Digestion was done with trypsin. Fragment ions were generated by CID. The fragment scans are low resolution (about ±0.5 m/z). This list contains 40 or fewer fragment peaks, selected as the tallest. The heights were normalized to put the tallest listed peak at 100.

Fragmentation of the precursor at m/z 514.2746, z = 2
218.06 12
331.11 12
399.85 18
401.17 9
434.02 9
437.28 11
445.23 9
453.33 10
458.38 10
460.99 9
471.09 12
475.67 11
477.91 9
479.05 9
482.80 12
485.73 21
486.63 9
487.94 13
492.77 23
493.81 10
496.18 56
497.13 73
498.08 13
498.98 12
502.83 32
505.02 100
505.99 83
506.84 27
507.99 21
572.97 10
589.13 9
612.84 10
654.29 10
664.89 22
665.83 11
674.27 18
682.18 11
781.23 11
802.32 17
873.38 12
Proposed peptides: {"GPAQDEVIAK": "99%"}
PTMs: none; Molecular formula: C44H74N12O16; Calculated mass: 1026.5346 Da; Mass error: +0.1 ppm; Explained intensity: 25%; Bond coverage: 6 of 9; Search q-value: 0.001; Precursor neutral mass: 1026.535 Da; Residues whose order the peaks leave open: D5-V7, A9-K10
Annotation:
218.06 12 y2
331.11 12 y3
399.85 18 ?
401.17 9 ?
434.02 9 ?
437.28 11 y8^2
445.23 9 ?
453.33 10 ?
458.38 10 ?
460.99 9 ?
471.09 12 ?
475.67 11 ?
477.91 9 ?
479.05 9 ?
482.80 12 ?
485.73 21 y9^2
486.63 9 ?
487.94 13 ?
492.77 23 ?
493.81 10 ?
496.18 56 ?
497.13 73 ?
498.08 13 ?
498.98 12 ?
502.83 32 ?
505.02 100 prec-H2O^2
505.99 83 ?
506.84 27 ?
507.99 21 ?
572.97 10 ?
589.13 9 ?
612.84 10 ?
654.29 10 ?
664.89 22 ?
665.83 11 ?
674.27 18 y6
682.18 11 ?
781.23 11 ?
802.32 17 y7
873.38 12 y8